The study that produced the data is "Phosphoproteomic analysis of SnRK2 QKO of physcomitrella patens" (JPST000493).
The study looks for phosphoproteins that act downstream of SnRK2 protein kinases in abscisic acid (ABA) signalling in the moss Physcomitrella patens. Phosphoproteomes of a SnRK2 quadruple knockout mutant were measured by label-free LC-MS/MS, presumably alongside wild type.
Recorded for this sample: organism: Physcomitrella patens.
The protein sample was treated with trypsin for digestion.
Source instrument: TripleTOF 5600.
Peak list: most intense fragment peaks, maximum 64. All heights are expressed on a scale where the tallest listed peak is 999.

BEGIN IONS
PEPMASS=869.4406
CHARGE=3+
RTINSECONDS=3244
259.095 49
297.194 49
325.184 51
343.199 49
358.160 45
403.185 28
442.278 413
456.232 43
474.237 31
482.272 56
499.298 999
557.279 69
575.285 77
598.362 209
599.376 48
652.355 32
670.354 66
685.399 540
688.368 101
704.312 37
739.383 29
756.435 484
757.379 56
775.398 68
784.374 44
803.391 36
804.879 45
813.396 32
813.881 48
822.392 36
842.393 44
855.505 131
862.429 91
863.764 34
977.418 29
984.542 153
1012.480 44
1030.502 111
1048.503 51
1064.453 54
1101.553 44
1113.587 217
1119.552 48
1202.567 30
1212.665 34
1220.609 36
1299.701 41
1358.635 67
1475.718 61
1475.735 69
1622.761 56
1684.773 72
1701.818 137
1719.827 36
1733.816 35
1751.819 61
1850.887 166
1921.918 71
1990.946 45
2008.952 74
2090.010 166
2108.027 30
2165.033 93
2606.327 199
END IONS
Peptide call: AGTIMTLSSWATSSVEEVASVGPGIR, 99%
Elemental formula: C112H184N30O39S | Calculated mass: 2605.3058 Da | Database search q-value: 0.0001 | Precursor neutral mass: 2605.300 Da
Annotated peaks:
y5: 499.298
y7: 685.399
y8: 756.435
y4: 442.278
y11: 1113.587
y6: 598.362
b21-18: 2090.010
b18: 1850.887
y10: 984.542
y9: 855.505
b10-18: 1030.502
b7: 688.368
b22: 2165.033
b9: 862.429
b6: 575.285
b20: 2008.952
b19: 1921.918
b6-18: 557.279
b8: 775.398
b7-18: 670.354
b15-18: 1475.718
b17: 1751.819
b8-18: 757.379
b16: 1622.761
y5-17: 482.272
b10: 1048.503
b4-18: 325.184
b4: 343.199
b11: 1119.552
b20-18: 1990.946
internal VEE: 358.160
b11-18: 1101.553
b5-18: 456.232
y13: 1299.701
b12: 1220.609
b17-18: 1733.816
y12: 1212.665
parent-17^3: 863.764
b5: 474.237
b21: 2108.027
b12-18: 1202.567
internal SSVE: 403.185